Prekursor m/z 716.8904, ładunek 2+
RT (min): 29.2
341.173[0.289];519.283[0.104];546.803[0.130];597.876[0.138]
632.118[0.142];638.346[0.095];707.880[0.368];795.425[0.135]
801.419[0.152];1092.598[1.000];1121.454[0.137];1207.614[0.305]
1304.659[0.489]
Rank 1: KPDPSIYITAAEK
Confidence: 99%
Other possibilities: none in contention
Theoretical neutral mass: 1431.7609 Da
Mass error: +3.7 ppm
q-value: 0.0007
Fragment annotation: 1092.598 = y10, 1304.659 = y12, 707.880 = p-H2O^2, 1207.614 = y11, 801.419 = b7, 795.425 = y7, 546.803 = y10^2, 519.283 = y5, 638.346 = b6

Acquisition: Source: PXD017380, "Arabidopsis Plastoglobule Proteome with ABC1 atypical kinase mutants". The biological source of the sample is Arabidopsis thaliana. Experimental condition: strain: Col-0; time: 2.5 weeks growth; medium: soil, 16 hour photoperiod. Digestion was done with trypsin. Acquired on Q Exactive.